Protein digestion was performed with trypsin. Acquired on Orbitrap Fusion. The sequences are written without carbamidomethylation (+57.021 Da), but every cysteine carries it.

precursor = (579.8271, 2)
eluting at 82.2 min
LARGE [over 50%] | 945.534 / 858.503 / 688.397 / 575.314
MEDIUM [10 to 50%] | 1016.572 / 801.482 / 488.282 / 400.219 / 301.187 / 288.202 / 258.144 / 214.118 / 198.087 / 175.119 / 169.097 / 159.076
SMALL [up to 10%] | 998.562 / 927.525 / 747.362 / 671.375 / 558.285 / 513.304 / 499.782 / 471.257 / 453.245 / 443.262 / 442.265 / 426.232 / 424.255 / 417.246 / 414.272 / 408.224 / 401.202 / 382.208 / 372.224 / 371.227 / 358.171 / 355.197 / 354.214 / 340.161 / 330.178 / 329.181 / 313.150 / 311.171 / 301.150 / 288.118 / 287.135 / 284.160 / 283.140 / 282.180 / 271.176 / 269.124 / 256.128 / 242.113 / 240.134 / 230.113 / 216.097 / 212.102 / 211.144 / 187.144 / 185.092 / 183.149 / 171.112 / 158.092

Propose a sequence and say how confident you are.
AAASGLLSAEIR - near certain, 99%

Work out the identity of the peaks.
175.119: y1+ | 288.202: y2+ | 417.246: y3+ | 488.282: y4+ | 575.314: y5+ | 688.397: y6+ | 801.482: y7+ | 858.503: y8+ | 945.534: y9+ | 1016.572: y10+ | 214.118: b3+ | 301.150: b4+ | 358.171: b5+ | 471.257: b6+ | 671.375: b8+ | 158.092: y1-NH3+ | 271.176: y2-NH3+ | 400.219: y3-NH3+ | 558.285: y5-NH3+ | 927.525: y9-H2O+ | 998.562: y10-H2O+ | 499.782: y10-H2O++ | 283.140: b4-H2O+ | 340.161: b5-H2O+ | 453.245: b6-H2O+ | 330.178: a5+ | 443.262: a6+ | 159.076: internal AS | 171.112: internal GL | 198.087: internal ASG-H2O | 212.102: internal AAS-H2O | 216.097: internal ASG | 230.113: internal AAS | 240.134: internal SGL-H2O | 258.144: internal SGL | 287.135: internal AASG | 288.118: internal SAE | 329.181: internal ASGL | 371.227: internal SGLL | 401.202: internal LSAE